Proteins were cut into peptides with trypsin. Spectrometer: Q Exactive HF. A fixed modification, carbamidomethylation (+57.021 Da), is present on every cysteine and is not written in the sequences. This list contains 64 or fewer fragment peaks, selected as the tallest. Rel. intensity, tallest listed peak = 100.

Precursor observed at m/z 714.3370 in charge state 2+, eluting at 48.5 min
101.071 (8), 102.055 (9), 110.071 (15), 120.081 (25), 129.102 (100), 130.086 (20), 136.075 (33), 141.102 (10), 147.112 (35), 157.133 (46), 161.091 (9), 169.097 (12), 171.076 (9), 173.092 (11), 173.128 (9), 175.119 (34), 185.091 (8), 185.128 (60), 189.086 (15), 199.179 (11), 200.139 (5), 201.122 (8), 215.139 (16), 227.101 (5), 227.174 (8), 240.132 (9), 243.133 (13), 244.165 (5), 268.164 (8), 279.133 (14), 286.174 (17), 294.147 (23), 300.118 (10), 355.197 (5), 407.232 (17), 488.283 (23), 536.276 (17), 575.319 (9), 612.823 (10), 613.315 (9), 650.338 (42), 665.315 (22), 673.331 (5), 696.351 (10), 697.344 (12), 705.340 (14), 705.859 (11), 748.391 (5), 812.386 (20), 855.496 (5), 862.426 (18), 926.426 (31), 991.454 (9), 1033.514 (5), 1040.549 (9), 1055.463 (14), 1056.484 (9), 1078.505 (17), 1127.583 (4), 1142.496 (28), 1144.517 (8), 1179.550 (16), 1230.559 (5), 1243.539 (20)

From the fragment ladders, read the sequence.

Precursor record: m/z 714.3370 | charge 2+ | neutral mass 1426.659 Da.

From a start of water plus a proton (19.018), the y ions read from the C-terminal end:
y1 147.112: +128.094 = K
y2 294.147: +147.035 = M(+15.99)
y3 407.232: +113.085 = L/I
y4 536.276: +129.044 = E
y5 665.315: +129.039 = E
y6 812.386: +147.071 = F
y7 926.426: +114.040 = N
y8 1055.463: +129.037 = E
y9 1142.496: +87.033 = S
y10 1243.539: +101.043 = T
Gap from the last y ion to MH+: 184.13 = a mass that would fit A + L/I

b series, reading in from the N-terminus, initial value a proton (1.007):
b2 185.128: +184.121 = a mass that would fit A + L/I
b3 286.174: +101.046 = T

Together the steps give [184.121]TSENFEELM(+15.99)K, with each open stretch written as its mass. Read L as L or I.

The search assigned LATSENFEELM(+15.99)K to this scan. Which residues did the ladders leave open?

The gap of 184.121 is LA, calculated 184.121.
Calculated mass 1426.665 Da; observed 1426.659 Da.

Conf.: confident
Matched peaks:
| m/z | ion |
|---|---|
| 102.055 | imm. E |
| 120.081 | imm. F |
| 129.102 | y1-H2O |
| 130.086 | y1-NH3 |
| 147.112 | y1 |
| 157.133 | a2 |
| 161.091 | int TS-CO |
| 171.076 | int TS-H2O |
| 173.092 | int AT |
| 185.128 | b2 |
| 189.086 | int TS |
| 215.139 | int EL-CO |
| 243.133 | int EL |
| 268.164 | b3-H2O |
| 286.174 | b3 |
| 294.147 | y2 |
| 355.197 | b4-H2O |
| 407.232 | y3 |
| 536.276 | y4 |
| 665.315 | y5 |
| 705.340 | p-H2O^2+ |
| 812.386 | y6 |
| 862.426 | y7-CH4SO |
| 926.426 | y7 |
| 1055.463 | y8 |
| 1078.505 | y9-CH4SO |
| 1142.496 | y9 |
| 1179.550 | y10-CH4SO |
| 1243.539 | y10 |